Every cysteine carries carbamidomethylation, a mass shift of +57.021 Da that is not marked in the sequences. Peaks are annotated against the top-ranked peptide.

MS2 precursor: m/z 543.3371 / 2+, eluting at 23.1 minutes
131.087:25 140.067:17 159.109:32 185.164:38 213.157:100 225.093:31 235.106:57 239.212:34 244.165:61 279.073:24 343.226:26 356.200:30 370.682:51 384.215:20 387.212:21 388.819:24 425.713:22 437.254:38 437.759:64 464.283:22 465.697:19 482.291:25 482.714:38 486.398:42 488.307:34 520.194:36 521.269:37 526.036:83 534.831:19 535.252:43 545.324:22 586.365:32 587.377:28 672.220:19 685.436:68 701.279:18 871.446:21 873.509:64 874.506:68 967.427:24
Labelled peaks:
244.165  y2
586.365  y5
685.436  y6
343.226  y6++
873.509  y8
437.254  y8++
213.157  b2
482.291  b5-H2O
185.164  a2
534.831  p-NH3++
874.506  y8 M+1
Potential peptides:
1) VISTVVSRPK: 90%
Molecular formula: C48H88N14O14
Error: -0.7 ppm
Explained intensity: 36%
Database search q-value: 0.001
Neutral mass: 1084.660 Da

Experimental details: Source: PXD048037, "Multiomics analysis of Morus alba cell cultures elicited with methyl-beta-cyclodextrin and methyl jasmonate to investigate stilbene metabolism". The material is from Morus alba. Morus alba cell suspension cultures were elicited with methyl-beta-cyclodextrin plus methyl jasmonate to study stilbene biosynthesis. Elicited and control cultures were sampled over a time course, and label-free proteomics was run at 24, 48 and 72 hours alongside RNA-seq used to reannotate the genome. Conditions of this sample: material: suspension culture cells; extract: total protein, phenol extraction, tryptic digest. Digestion was done with trypsin. Mass spectrometer: 6550 iFunnel Q-TOF LC/MS. Fragmentation method: CID.